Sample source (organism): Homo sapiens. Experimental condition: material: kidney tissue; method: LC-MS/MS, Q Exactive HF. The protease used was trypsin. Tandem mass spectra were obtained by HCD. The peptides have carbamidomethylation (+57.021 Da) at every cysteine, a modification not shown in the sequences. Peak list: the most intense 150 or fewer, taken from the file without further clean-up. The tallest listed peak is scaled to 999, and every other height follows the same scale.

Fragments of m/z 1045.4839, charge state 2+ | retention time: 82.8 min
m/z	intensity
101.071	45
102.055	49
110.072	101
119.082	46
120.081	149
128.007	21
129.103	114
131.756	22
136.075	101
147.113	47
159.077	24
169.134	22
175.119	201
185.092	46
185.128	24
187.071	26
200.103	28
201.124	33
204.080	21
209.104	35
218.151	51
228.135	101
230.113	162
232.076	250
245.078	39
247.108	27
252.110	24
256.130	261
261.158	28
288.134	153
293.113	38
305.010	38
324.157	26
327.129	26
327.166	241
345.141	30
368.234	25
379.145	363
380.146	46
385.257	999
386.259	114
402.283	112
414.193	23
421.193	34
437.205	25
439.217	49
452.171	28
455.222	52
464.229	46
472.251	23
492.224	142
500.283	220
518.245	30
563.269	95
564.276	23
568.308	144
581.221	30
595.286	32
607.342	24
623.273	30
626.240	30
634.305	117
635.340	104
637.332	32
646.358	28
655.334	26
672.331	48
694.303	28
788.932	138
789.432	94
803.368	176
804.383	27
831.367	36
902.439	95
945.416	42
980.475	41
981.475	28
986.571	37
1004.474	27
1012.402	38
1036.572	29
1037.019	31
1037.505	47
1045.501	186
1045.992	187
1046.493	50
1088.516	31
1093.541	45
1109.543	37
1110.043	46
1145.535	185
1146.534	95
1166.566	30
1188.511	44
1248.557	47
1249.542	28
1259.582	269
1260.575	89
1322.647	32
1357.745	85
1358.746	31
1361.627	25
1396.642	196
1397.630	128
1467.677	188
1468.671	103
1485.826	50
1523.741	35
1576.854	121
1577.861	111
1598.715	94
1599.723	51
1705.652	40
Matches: {"ACFLMAHNGWVMGDDPLR": 0.90}
Modified residues: only the fixed ones
Formula: C91H136N26O25S3
Error: +9.6 ppm
Cleavages seen: 14 of 17
Neutral mass: 2088.953 Da
Order not shown by the fragments: A1-C2, G13-D14, P16-L17
Ion assignments: 175.12: y1 +R, 385.26: y3 +PL, 500.28: y4 +D, 672.33: y6 +GD, 803.37: y7 +M, 902.44: y8 +V, 1088.52: y9 +W, 1145.54: y10 +G, 1259.58: y11 +N, 1396.64: y12 +H, 1467.68: y13 +A, 1598.72: y14 +M, 232.08: b2 +AC, 379.15: b3 +F, 492.22: b4 +L, 623.27: b5 +M, 694.30: b6 +A, 831.37: b7 +H, 945.42: b8 +N, 1188.51: b10 +GW, 368.23: y3-NH3, 204.08: a2, 464.23: a4, 209.10: int(AH), 252.11: int(HN), 261.16: int(FL), 421.19: int(CFL), 110.07: imm(H), 120.08: imm(F), 380.15: b3+i, 386.26: y3+i, 1146.53: y10+i, 1260.58: y11+i, 1468.67: y13+i, 1599.72: y14+i